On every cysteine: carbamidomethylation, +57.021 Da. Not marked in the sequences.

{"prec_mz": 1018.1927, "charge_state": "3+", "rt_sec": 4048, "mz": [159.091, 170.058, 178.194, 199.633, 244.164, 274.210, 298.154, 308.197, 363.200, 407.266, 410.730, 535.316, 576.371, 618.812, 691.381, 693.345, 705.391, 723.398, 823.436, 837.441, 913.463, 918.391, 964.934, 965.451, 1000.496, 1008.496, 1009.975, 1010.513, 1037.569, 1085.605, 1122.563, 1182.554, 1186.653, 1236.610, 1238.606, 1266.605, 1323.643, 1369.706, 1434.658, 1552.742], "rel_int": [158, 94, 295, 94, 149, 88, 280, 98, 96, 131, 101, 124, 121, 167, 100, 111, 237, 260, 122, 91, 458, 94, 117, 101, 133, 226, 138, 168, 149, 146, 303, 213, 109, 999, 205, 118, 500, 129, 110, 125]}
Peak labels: y11 at 1236.610; y12 at 1323.643; y26³⁺ at 913.463; b2-NH3 at 298.154; y19²⁺ at 1008.496; y9 at 1010.513; y11²⁺ at 618.812; imm. W at 159.091; b9 at 1037.569; PPLV internal at 407.266; y26²⁺ at 1369.706; y14 at 1552.742; y5 at 576.371; y13-NH3 at 1434.658; b13-H2O²⁺ at 691.381; PPL internal at 308.197; PPPA internal at 363.200
Rank 1: WKPPLVQTSPPPATTQSPESTMDTSLKK
Confidence: 90%
Close rivals: none
Modified residues: none; Matched intensity: 54%; Observed mass: 3051.556 Da; Residues whose order the peaks leave open: W1-K2, P3-S9, P10-T14, T15-Q16, P18-E19, S20-D23, T24-K28

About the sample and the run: Organism: Homo sapiens. Recorded for this sample: material: retinal pigment epithelium, organelle-enriched fraction; clinical group: no AMD (Minnesota Grading System stage 1). Digested with trypsin. Spectrometer: Orbitrap Fusion Lumos.